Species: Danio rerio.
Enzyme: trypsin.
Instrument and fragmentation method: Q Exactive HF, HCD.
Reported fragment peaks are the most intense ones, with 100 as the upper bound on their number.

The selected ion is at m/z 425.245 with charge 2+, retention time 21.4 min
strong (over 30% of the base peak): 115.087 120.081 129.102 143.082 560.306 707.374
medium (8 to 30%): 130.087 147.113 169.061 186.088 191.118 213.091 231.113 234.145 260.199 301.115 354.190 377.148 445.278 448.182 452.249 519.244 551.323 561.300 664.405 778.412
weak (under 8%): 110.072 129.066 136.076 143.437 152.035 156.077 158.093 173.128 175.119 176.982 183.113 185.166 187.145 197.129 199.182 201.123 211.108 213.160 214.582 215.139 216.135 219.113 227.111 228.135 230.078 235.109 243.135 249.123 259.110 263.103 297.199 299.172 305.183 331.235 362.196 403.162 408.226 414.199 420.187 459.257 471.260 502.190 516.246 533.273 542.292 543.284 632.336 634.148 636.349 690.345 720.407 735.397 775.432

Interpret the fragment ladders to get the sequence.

Since the precursor at m/z 425.245 has charge 2+, its neutral mass is 848.475 Da.

y ladder as read from the C-terminus, with water plus a proton (19.018) as the base:
y1 147.113: +128.095 = K
y2 234.145: +87.032 = S
y3 305.183: +71.038 = A
y4 452.249: +147.066 = F
y5 551.323: +99.074 = V
y6 664.405: +113.082 = L/I
Gap between the last y ion and the whole peptide (MH+): 185.08 = tentatively A + N, or G + Q, order unknown

b ladder as read from the N-terminus, with a proton (1.007) as the base:
b2 186.088: +185.081 = tentatively A + N, or G + Q, order unknown
b3 299.172: +113.084 = L/I

What the steps support is <gap 185.081>LVFASK; they leave the rest open. L is written for L/I.

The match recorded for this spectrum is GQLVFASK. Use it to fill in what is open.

GQ weighs 185.080, for the gap of 185.081.
Peptide mass: 848.476 Da (calculated).

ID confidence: 99%
Assigned peaks: imm F = 120.081 | y1-H2O = 129.102 | b2 = 186.088 | y1 = 147.113 | y4 = 452.249 | y6 = 664.405 | y5 = 551.323 | y1-NH3 = 130.087 | b2-NH3 = 169.061 | y2 = 234.145 | y3 = 305.183 | b3 = 299.172 | a2 = 158.093 | y2-H2O = 216.135 | y7-NH3 = 775.432
Apparently also in the isolation window: AAFDNALK/2 at m/z 425.23, with b2 = 143.082 | y2 = 260.199 | y3 = 331.235 | y4 = 445.278 | y5 = 560.306 | y6 = 707.374 | y7 = 778.412